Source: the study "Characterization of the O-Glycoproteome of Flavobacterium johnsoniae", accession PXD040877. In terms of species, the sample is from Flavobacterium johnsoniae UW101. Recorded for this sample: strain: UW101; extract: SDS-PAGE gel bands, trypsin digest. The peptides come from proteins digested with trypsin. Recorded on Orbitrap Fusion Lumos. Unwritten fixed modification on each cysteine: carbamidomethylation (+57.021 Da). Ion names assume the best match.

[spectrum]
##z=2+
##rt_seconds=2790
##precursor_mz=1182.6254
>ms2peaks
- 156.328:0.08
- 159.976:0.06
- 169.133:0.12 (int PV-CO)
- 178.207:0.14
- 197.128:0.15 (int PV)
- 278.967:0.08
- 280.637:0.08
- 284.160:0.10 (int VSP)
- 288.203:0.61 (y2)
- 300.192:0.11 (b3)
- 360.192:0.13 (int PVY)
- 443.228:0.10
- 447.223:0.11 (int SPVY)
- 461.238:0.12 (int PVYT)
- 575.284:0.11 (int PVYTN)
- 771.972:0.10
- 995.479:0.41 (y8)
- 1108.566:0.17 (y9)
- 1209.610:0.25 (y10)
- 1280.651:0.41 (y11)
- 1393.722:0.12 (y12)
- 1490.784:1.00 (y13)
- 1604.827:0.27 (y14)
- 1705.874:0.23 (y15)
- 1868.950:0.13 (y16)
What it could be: {"IVSPVYTNPIATISSSW(+31.99)LDIR": "80%", "none of these": "20%"}
Neutral mass: 2363.236 Da